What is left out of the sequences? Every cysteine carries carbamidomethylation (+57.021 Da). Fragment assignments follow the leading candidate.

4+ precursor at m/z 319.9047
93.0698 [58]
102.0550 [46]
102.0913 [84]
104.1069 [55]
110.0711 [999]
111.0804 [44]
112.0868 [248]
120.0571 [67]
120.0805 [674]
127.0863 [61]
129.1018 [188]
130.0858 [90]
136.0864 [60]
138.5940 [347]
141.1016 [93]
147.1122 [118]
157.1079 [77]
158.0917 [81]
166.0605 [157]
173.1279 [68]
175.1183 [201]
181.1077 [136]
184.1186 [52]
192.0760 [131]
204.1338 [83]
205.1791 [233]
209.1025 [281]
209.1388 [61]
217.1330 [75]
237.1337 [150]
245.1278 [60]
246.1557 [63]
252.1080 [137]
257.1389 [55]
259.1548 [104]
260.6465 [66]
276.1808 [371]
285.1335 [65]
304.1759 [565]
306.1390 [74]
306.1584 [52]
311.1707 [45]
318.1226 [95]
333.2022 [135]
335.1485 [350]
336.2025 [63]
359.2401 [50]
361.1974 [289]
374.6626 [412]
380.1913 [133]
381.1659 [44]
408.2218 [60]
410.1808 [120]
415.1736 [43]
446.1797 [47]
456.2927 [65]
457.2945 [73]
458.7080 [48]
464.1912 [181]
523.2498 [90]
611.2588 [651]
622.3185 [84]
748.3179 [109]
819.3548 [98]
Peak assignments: 175.1183: y1 +R, 335.1485: y2 +C, 464.1912: y3 +E, 611.2588: y4 +F, 748.3179: y5 +H, 374.6626: y5++, 819.3548: y6 +A, 410.1808: y6++, 458.7080: y7++ +P, 304.1759: b2 +RF, 361.1974: b3 +G, 157.1079: y1-H2O, 158.0917: y1-NH3, 318.1226: y2-NH3, 446.1797: y3-H2O, 276.1808: a2, 333.2022: a3, 181.1077: internal AH-CO, 209.1025: internal AH, 257.1389: internal HF-CO, 285.1335: internal HF, 102.0550: imm E, 110.0711: imm H, 112.0868: imm R-NH3, 120.0805: imm F
Peptide candidates:
* RFGPAHFECR	99%
Modified residues: only the fixed ones
Monoisotopic mass: 1275.5931 Da
Mass error: -2.7 ppm

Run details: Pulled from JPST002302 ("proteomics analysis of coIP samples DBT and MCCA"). The sample was taken from Mus musculus. Proteins were proteolysed with trypsin. Fragmentation by HCD; spectra measured on Q Exactive.